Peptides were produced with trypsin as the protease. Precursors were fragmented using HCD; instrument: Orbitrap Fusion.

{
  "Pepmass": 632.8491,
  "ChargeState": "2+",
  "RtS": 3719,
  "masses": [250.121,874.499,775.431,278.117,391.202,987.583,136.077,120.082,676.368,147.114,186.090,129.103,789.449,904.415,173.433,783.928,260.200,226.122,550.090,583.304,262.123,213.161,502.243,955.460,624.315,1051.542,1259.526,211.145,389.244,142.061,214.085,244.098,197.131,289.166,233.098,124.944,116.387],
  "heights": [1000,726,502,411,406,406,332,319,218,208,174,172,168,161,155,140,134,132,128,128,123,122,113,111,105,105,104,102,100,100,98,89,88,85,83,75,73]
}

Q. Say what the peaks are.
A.
129.103: y1-H2O
136.077: imm Y
147.114: y1
213.161: IV internal
250.121: a2
278.117: b2
389.244: y3
391.202: b3
775.431: y7
874.499: y8
987.583: y9

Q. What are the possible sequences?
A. NYIVASDLLEK - 98%